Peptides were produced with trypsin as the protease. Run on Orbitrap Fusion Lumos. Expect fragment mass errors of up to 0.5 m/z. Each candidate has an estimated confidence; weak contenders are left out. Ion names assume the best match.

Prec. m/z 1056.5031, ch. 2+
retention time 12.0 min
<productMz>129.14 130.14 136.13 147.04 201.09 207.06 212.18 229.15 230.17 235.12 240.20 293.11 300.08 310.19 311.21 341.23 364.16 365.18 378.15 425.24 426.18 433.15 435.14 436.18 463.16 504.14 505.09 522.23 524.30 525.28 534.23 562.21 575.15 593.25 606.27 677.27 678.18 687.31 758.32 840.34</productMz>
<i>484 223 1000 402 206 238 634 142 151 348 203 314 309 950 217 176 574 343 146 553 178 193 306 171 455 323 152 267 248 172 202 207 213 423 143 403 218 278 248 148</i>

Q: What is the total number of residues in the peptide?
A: Peptide length = 18 residues.

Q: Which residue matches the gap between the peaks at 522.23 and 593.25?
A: A residue mass of 71.04, that of alanine (A), matches the observed gap of 71.02.

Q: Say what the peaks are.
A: y1 at 147.04, y2 at 310.19, y3 at 425.24, y4 at 524.30, y5 at 687.31, y6 at 758.32, b3 at 230.17, b5 at 522.23, b6 at 593.25, y1-H2O at 129.14, b3-H2O at 212.18, b5-H2O at 504.14, b6-H2O or y9++ at 575.15, imm Y at 136.13, y3 iso1 at 426.18

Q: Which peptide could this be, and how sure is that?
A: ASAYEALEKYPMAYVDYK
How sure: very strong
Alternative assignments: none close

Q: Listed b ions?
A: b3, b5 and b6.